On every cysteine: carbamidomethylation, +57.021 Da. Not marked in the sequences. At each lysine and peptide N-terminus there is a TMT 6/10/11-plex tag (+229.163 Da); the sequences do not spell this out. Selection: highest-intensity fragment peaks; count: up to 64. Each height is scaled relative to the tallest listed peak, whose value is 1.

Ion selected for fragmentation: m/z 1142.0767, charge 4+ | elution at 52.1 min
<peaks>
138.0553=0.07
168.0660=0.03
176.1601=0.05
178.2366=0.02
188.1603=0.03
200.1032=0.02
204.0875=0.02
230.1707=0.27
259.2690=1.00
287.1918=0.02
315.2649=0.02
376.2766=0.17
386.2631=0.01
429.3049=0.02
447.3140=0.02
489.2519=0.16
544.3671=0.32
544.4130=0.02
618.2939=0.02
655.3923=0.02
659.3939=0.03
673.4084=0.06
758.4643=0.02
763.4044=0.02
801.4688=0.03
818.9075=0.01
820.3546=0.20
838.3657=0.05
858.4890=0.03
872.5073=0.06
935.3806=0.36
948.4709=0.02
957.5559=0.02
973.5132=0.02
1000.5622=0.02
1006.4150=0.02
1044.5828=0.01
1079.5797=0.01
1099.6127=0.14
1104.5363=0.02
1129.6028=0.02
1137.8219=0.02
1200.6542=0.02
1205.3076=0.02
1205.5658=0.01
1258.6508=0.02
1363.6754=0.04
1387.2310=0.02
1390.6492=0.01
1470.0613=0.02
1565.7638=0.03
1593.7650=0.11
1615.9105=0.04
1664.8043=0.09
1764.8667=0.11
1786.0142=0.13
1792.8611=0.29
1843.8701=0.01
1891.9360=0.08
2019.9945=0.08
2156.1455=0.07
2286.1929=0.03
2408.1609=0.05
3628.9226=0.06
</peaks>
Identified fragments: y1 (376.2766) | y2 (447.3140) | y3 (544.3671) | y4 (673.4084) | y5 (801.4688) | y6 (872.5073) | y7 (1000.5622) | y8 (1129.6028) | y9 (1258.6508) | y10 (1615.9105) | y12 (1786.0142) | y16^2+ (1079.5797) | y22^2+ (1387.2310) | b1 (287.1918) | b3 (489.2519) | b4 (618.2939) | b6 (820.3546) | b7 (935.3806) | b8 (1006.4150) | b9 (1363.6754) | b11 (1593.7650) | b12 (1664.8043) | b13 (1792.8611) | b14 (1891.9360) | b15 (2019.9945) | b17^2+ (1104.5363) | b19 (2408.1609) | b23^2+ (1390.6492) | y2-18 (429.3049) | y4-18 (655.3923) | a11 (1565.7638) | a13 (1764.8667) | precursor-17^4+ (1137.8219) | int AQ (200.1032) | int AKTE (659.3939) | whole tag (230.1707)
Rank 1: GSDESDDAKTEAQVQSTAEAGQ[+0.9840]DVAKEEQAQEPAK (fair) / GSDESDDAKTEAQVQSTAEAGQDVAKEEQAQEPAK as its M+1 isotope (speculative)

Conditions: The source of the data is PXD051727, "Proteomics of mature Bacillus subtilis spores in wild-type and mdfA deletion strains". Organism: Bacillus subtilis PY79. Conditions of this sample: strain: PY79; material: mature spores; extract: high pH reversed-phase peptide fraction; fraction: 1. The digest was prepared with trypsin. Recorded on Orbitrap Fusion.